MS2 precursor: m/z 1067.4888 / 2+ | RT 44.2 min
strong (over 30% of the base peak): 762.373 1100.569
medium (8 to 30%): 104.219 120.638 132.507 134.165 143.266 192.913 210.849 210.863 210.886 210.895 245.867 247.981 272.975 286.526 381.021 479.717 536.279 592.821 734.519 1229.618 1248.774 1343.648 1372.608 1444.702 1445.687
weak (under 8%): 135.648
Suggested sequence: AQGNDGFTNEPLQPETPYR (confidence 0.90)
Mods: none
Calculated mass: 2132.9763 Da
Precursor mass error: -6.2 ppm
Bond coverage: 6 of 18
Precursor neutral mass: 2132.963 Da
Fragment ions: y4 = 536.279 | y6 = 762.373 | y9 = 1100.569 | y10 = 1229.618 | y11 = 1343.648 | b13 = 1372.608 | y12 = 1444.702

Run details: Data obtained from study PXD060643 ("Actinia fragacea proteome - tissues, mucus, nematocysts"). Species of origin: Actinia fragacea. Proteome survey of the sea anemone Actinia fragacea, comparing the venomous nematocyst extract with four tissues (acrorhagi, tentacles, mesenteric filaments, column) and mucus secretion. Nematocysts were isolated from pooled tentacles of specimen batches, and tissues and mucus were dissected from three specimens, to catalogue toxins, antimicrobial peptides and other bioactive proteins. Protease for the digest: trypsin. The spectra come from Q Exactive HF, and fragmentation was by HCD.